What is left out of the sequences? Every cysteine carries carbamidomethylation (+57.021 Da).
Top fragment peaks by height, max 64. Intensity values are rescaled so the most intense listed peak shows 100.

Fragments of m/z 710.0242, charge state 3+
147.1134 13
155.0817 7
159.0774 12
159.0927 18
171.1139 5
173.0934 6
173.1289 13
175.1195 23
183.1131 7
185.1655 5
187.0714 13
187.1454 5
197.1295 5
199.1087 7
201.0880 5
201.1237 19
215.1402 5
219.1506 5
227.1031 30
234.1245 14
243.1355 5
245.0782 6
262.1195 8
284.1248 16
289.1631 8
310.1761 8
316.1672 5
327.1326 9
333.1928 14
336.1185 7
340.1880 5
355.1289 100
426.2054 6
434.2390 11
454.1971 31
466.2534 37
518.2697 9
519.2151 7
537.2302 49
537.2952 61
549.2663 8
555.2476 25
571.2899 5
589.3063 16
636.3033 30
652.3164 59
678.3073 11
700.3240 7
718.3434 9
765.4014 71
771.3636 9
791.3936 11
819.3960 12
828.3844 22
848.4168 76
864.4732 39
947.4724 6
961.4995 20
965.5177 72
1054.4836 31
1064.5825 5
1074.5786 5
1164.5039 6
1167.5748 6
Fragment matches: 147.1134 y1, 159.0927 W immonium, 284.1248 int(GPE), 316.1672 y2-NH3, 333.1928 y2, 340.1880 int(PEI), 434.2390 y3, 549.2663 y4, 571.2899 b5, 678.3073 y5, 700.3240 b6, 771.3636 b7, 791.3936 y6, 828.3844 b8, 848.4168 y7, 961.4995 y8, 1054.4836 b10, 1074.5786 y9, 1167.5748 b11
Proposed sequence: KQAQDEAGPEILGLEDTWK
Match probability: 0.99
Calculated monoisotopic mass: 2127.0484 Da; Explained intensity: 25%; Backbone bonds with an ion: 13 of 18; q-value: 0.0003; Source protein: BCAS2 protein (SMACR_03234, A0A8S8ZWN6); Position in protein: 179-197; Precursor neutral mass: 2127.051 Da; Order not shown by the fragments: K1-D5, P9-E10

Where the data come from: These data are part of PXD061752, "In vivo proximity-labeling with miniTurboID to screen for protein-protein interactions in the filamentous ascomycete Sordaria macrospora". Sample origin: Sordaria macrospora. Proximity labeling (BioID) with a smaller miniTurboID biotin ligase was tested in the filamentous fungus Sordaria macrospora, using the STRIPAK interactor SCI1 as bait. Strains expressing SCI1-TurboID, SCI1-miniTurboID (complementing a sci1 deletion) or free TurboID (control) were grown in three biological replicates, and biotinylated proteins were enriched and identified by label-free LC-MS. The enzyme used for digestion was trypsin. The peptides were measured on Q Exactive HF. Where isotope peaks gave a fragment's charge, it was converted to its singly charged m/z.